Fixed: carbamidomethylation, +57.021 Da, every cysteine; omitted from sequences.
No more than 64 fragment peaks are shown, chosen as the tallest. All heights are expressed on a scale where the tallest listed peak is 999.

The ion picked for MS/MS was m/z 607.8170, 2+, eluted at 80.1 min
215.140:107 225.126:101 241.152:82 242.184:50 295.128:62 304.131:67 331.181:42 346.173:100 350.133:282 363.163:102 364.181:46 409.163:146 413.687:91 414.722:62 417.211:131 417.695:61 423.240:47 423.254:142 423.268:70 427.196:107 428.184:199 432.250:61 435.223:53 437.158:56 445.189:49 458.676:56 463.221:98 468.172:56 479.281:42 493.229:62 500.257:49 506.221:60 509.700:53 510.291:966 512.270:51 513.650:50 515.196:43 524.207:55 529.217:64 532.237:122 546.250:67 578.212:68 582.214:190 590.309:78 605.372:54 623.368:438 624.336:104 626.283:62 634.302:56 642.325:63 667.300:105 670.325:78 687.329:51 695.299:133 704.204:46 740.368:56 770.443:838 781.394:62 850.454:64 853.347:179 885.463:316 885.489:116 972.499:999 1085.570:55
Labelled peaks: 423.254 y3 +YLK, 510.291 y4 +S, 623.368 y5 +I, 770.443 y6 +F, 885.463 y7 +D, 972.499 y8 +S, 1085.570 y9 +L, 445.189 b4, 242.184 y2-H2O, 605.372 y5-H2O, 225.126 b2-H2O, 687.329 b6-H2O, 215.140 a2, 346.173 internal-ISY-H2O, 350.133 internal-SDF, 364.181 internal-ISY
Possible identities: {"ELSDFISYLK": "firm"}
Calculated mass: 1213.6231 Da; Matched intensity: 55%; Backbone bonds with an ion: 7 of 9; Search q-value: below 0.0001; Protein: Protein disulfide-isomerase A3 (PDIA3, P38657); Species: Bos taurus; Measured neutral mass: 1213.619 Da

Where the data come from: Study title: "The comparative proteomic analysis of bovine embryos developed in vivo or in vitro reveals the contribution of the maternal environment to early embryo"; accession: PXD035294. The biological material was derived from Bos taurus. Recorded for this sample: material: pool of 4 embryos; time: 8-12 cell stage. Protein digestion was performed with trypsin. Instrument of acquisition: timsTOF.